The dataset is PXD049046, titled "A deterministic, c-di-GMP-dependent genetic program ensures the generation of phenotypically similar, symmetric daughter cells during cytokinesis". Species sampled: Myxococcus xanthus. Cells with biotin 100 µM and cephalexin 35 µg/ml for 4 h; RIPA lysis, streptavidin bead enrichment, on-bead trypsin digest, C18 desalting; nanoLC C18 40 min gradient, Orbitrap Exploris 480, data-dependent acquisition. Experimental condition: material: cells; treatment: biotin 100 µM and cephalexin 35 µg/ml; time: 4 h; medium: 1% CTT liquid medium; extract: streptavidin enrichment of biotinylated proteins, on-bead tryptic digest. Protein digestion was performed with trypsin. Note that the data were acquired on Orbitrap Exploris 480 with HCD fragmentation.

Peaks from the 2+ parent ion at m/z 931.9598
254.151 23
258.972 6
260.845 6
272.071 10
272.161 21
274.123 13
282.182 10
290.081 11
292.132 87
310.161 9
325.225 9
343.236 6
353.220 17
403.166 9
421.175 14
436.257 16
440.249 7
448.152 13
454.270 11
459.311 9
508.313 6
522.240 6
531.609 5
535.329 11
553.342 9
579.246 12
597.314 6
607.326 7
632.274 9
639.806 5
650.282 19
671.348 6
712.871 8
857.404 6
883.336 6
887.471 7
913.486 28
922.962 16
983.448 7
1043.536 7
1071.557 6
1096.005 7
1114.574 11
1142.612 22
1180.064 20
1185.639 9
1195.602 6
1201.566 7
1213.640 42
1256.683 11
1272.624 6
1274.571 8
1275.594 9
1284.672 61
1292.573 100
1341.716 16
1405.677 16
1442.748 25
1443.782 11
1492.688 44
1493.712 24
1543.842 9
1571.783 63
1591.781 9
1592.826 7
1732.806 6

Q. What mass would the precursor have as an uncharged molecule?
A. The expression (m/z − 1.00728) × 2 evaluates to 1861.905 Da.

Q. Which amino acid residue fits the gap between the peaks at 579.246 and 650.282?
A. A gap of 71.036 fits alanine (A), residue mass 71.037.

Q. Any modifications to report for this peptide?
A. Yes. Modification list: carbamidomethylation on C10 and carbamidomethylation on C17.

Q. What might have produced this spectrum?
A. VATVSLPRSC(+57.02)AAAGTEC(+57.02)L
Conf.: near certain

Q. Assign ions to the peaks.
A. {"254.151": "b3-H2O", "272.071": "internal EC(+57.02)-H2O", "272.161": "b3", "274.123": "y2-H2O", "290.081": "internal EC(+57.02)", "292.132": "y2", "353.220": "b4-H2O", "403.166": "y3-H2O", "421.175": "y3", "440.249": "b5-H2O", "448.152": "internal GTEC(+57.02)", "553.342": "b6-H2O", "579.246": "y5", "607.326": "b12++", "632.274": "y6-H2O", "650.282": "y6", "671.348": "b14++", "712.871": "b15-H2O++", "857.404": "b17-H2O++", "922.962": "prec-H2O++", "1071.557": "b10", "1142.612": "b11", "1185.639": "a12", "1213.640": "b12", "1256.683": "a13", "1274.571": "y12-H2O", "1284.672": "b13", "1292.573": "y12", "1405.677": "y13", "1442.748": "b15", "1492.688": "y14", "1571.783": "b16", "1591.781": "y15"}